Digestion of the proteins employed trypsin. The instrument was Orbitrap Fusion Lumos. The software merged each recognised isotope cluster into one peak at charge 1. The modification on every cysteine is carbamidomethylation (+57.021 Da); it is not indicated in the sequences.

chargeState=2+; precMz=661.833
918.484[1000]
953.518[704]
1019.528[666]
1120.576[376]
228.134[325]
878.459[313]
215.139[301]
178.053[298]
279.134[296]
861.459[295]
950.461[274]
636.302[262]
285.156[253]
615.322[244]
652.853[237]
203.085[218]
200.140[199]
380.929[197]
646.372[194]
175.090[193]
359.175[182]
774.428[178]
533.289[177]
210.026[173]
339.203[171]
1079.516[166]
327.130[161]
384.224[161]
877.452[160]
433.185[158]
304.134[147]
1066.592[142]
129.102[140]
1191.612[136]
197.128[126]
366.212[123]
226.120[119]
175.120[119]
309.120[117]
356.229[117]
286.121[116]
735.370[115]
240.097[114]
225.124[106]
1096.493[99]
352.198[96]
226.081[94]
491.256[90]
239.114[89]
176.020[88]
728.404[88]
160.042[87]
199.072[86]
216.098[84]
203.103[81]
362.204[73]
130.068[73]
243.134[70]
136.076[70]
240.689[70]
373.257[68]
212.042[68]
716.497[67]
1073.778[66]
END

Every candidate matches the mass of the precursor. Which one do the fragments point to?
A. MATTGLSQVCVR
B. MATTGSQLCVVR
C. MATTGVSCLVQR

MATTGSQLCVVR, listed as B.

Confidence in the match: very strong, 99%
Ion assignments: 918.484: y8, 1019.528: y9, 1120.576: y10, 861.459: y7, 203.085: b2, 646.372: y5, 175.090: a2, 359.175: int. CVV, 774.428: y6, 533.289: y4, 304.134: b3, 1191.612: y11, 175.120: y1, 356.229: y3-NH3, 286.121: b3-H2O, 373.257: y3